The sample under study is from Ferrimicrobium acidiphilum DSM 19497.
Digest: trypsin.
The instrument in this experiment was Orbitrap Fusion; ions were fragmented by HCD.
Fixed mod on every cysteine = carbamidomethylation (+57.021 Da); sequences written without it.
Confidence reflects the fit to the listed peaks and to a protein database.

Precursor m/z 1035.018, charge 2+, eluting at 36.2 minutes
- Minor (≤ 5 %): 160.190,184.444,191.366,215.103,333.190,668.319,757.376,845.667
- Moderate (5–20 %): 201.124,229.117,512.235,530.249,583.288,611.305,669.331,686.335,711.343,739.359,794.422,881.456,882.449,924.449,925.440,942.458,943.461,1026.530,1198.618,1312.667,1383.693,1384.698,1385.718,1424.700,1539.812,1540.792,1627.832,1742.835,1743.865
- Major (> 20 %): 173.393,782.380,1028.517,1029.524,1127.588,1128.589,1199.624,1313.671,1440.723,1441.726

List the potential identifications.
1. EVVDSVGANAVFVAQSYTGR [0.99]

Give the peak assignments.
201.12 = a2, 215.10 = internal VD, 229.12 = b2, 333.19 = y3, 512.24 = b5-H2O, 530.25 = b5, 583.29 = y5, 611.31 = b6-H2O, 668.32 = b7-H2O, 686.34 = b7, 711.34 = y6, 739.36 = b8-H2O, 757.38 = b8, 782.38 = y7, 881.46 = y8, 924.45 = b10-H2O, 925.44 = b10-NH3, 942.46 = b10, 1028.52 = y9, 1029.52 = y9 iso1, 1127.59 = y10, 1128.59 = y10 iso1, 1198.62 = y11, 1199.62 = y11 iso1, 1312.67 = y12, 1383.69 = y13, 1440.72 = y14, 1539.81 = y15

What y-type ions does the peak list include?
y3, y5, y6, y7, y8, y9, y10, y11, y12, y13, y14 and y15.